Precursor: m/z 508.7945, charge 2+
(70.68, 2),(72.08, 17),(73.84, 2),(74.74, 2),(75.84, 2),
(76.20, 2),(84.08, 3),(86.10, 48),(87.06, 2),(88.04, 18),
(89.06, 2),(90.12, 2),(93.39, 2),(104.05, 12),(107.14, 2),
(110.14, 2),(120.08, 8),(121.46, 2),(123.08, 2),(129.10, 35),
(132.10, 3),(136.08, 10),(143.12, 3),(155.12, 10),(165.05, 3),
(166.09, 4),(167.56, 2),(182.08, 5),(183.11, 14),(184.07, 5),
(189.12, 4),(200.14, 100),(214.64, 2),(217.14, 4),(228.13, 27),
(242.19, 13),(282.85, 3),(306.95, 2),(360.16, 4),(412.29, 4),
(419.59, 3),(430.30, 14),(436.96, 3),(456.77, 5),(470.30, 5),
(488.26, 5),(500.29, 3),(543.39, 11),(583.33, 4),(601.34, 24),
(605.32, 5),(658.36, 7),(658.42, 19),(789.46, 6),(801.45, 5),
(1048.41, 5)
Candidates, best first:
#1 NLMDIKIGL - strong
Theoretical neutral mass: 1015.5736 Da; Share of listed intensity explained: 58%; Bond coverage: 6 of 8; Observed mass: 1015.574 Da; Stretches of unproven order: N1-L2, K6-I7
Labelled peaks: 84.08 immonium K-NH3; 86.10 immonium L/I; 87.06 a1; 88.04 immonium D; 104.05 immonium M; 132.10 y1; 189.12 y2; 200.14 a2; 228.13 b2; 242.19 int(IK); 360.16 int(LMD); 412.29 y4-H2O; 430.30 y4; 470.30 int(DIKI); 488.26 int(MDIK); 543.39 y5; 658.42 y6; 789.46 y7

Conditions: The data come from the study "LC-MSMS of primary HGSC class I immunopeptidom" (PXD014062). The material is from Homo sapiens. Survey of the MHC class I immunopeptidome of primary high-grade serous ovarian cancer tumors to find tumor-specific antigens, including those from non-exonic and aberrantly expressed sequences. Each tumor was analysed separately, with some tumors injected twice; there are no treatment or control groups. Sample conditions: material: ovarian tumor tissue; clinical group: high-grade serous ovarian carcinoma; extract: MHC class I immunoprecipitated peptides (W6/32). No protease was used to prepare these peptides. Spectra were acquired on Q Exactive HF.